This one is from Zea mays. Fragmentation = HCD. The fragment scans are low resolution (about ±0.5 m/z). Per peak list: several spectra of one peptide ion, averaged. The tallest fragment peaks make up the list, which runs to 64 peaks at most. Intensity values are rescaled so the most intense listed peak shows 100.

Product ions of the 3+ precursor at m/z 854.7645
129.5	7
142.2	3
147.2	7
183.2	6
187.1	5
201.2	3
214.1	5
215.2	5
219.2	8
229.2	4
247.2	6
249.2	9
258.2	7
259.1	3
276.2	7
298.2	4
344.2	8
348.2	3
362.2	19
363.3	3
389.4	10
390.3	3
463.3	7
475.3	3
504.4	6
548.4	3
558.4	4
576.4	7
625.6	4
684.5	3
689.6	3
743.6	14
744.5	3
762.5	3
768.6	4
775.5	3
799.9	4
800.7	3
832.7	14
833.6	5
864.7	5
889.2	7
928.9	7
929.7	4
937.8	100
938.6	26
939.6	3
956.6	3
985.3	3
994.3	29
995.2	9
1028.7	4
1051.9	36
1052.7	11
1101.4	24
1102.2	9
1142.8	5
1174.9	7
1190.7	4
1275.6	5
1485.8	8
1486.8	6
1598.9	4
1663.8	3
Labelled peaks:
  147.2 y1
  187.1 a2
  258.2 y2-H2O
  276.2 y2
  344.2 b3-H2O
  362.2 b3
  363.3 b3 M+1
  389.4 y3
  390.3 y3 M+1
  504.4 y4
  548.4 a5
  558.4 b5-H2O
  576.4 b5
  689.6 b6
  775.5 y7
  832.7 y15++
  889.2 y16++
  937.8 y17++
  956.6 b9
  994.3 y18++
  1051.9 y19++
  1101.4 y20++
  1174.9 y21++
  1190.7 y10
  1663.8 y15
Sequence: ITM[Oxidation]VDLPLGATEDRVC[Carbamidomethyl]GTIDIEK
Certainty: 0.99
Alternative assignments: none in contention
Modified residues: oxidation on M3 and carbamidomethylation on C16; Chemical formula: C108H184N28O39S2; Theoretical neutral mass: 2561.2717 Da